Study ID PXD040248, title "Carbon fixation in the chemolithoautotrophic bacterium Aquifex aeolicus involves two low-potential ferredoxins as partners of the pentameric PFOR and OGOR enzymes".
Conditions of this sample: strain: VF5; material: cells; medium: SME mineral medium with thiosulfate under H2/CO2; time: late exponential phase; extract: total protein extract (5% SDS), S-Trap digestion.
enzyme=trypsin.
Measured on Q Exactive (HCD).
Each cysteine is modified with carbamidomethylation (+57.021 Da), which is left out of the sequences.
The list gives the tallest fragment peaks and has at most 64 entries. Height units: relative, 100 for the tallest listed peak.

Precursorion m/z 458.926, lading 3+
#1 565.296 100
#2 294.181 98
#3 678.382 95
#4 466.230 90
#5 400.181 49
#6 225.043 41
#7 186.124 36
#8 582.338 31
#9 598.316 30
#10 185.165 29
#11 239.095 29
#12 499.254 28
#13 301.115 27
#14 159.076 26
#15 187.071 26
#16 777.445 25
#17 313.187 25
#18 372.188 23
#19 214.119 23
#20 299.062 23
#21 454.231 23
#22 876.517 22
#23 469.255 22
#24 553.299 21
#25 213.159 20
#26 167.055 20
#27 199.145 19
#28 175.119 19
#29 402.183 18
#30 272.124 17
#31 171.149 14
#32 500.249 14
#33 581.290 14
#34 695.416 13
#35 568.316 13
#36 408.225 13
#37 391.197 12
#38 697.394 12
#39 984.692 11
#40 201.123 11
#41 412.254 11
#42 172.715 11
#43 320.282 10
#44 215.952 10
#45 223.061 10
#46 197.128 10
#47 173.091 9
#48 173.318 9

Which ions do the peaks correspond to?
m/z 294.18: y2
m/z 466.23: y4
m/z 565.30: y5
m/z 678.38: y6
m/z 777.45: y7
m/z 876.52: y8
m/z 187.07: b2
m/z 301.12: b3
m/z 400.18: b4
m/z 499.25: b5
m/z 598.32: b6
m/z 697.39: b7
m/z 391.20: y3-H2O
m/z 581.29: b6-NH3
m/z 159.08: a2
m/z 372.19: a4
m/z 171.15: internal VV-CO
m/z 185.17: internal VL-CO
m/z 186.12: internal NV-CO
m/z 199.15: internal VV
m/z 213.16: internal VL
m/z 214.12: internal NV
m/z 272.12: internal VGD
m/z 313.19: internal NVV
m/z 412.25: internal NVVV

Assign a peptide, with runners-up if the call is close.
{"GENVVVVLVGDFK": "secure, 99%"}

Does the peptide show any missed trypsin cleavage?
The peptide contains none.

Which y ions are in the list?
y2, y4, y5, y6, y7 and y8.

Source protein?
Processing protease (ymxG, O67945), residues 199 to 211.

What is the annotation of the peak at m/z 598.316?
mz=598.316; ion=b6; description=the first 6 residues (GENVVV), charge 1+